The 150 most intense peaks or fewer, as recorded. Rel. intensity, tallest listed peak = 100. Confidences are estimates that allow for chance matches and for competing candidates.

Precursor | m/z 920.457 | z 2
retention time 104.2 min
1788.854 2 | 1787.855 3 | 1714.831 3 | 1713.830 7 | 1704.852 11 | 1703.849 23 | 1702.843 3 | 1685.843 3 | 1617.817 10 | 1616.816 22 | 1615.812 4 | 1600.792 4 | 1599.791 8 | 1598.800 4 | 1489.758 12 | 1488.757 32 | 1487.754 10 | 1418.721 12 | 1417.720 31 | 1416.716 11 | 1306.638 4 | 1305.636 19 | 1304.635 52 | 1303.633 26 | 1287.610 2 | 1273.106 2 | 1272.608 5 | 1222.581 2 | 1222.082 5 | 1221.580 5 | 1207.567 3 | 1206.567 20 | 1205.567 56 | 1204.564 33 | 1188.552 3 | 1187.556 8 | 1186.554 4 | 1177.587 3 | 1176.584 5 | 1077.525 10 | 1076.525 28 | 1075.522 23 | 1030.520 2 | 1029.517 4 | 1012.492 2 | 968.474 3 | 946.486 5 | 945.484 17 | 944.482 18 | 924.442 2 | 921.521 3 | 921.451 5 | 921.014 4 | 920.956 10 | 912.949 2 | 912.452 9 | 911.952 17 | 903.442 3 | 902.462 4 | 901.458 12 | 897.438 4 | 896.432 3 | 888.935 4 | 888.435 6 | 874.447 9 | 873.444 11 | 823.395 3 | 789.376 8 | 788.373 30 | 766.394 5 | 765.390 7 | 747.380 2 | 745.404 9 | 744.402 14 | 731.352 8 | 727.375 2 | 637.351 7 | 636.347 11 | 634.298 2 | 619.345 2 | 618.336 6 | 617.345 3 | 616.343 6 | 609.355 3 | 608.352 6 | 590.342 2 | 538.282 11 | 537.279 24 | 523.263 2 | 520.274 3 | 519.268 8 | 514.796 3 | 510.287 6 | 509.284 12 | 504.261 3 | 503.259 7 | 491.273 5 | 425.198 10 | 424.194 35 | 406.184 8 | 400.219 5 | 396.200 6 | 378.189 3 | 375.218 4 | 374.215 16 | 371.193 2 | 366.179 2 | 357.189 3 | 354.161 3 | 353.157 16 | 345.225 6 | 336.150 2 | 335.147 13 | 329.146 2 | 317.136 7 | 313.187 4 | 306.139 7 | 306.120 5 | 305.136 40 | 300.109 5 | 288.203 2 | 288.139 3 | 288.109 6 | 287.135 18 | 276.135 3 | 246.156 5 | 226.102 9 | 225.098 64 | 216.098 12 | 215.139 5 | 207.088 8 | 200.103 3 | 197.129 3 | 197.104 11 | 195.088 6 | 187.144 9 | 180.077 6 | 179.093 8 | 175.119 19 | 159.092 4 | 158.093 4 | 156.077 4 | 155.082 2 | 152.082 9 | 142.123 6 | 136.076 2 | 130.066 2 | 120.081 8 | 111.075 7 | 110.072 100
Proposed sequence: HSQALVEMAEQLEQAR (0.99)
Molecular formula: C76H126N24O27S
Monoisotopic mass: 1838.8945 Da
Matched intensity: 53%
Order not fixed by the main ion series: none
Fragment assignments:
110.072: H immonium
111.075: H immonium M+1
158.093: y1-NH3
175.119: y1
197.104: a2
200.103: int. QA
207.088: b2-H2O
216.098: int. SQ
225.098: b2
226.102: b2 M+1
246.156: y2
287.135: int. SQA
288.139: int. SQA M+1
313.187: int. QAL
329.146: int. AEQ
335.147: b3-H2O
336.150: b3-H2O M+1
353.157: b3
354.161: b3 M+1
357.189: y3-NH3
371.193: int. EQL
374.215: y3
375.218: y3 M+1
396.200: a4
400.219: int. SQAL
406.184: b4-H2O
424.194: b4
425.198: b4 M+1
503.259: y4
504.261: y4 M+1
509.284: a5
510.287: a5 M+1
519.268: b5-H2O
520.274: b5-H2O M+1
537.279: b5
538.282: b5 M+1
608.352: a6
609.355: a6 M+1
616.343: y5
617.345: y5 M+1
618.336: b6-H2O
619.345: b6-H2O M+1
636.347: b6
637.351: b6 M+1
727.375: y6-NH3
744.402: y6
745.404: y6 M+1
747.380: b7-H2O
765.390: b7
766.394: b7 M+1
873.444: y7
874.447: y7 M+1
896.432: b8
944.482: y8
945.484: y8 M+1
946.486: y8 M+2
1075.522: y9
1076.525: y9 M+1
1077.525: y9 M+2
1186.554: y10-H2O
1204.564: y10
1303.633: y11
1416.716: y12
1487.754: y13
1598.800: y14-NH3
1599.791: y14-NH3 M+1
1600.792: y14-NH3 M+2
1615.812: y14
1702.843: y15

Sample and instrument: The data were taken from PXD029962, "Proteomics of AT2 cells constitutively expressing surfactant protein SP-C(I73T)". The sample analysed here came from Mus musculus. Experimental condition: strain: C57BL/6J; material: isolated lung alveolar type 2 cells; genotype: Sftpc I73T knock-in (I73T/CreERT). Cleaved with trypsin. Instrument: Q Exactive HF, HCD.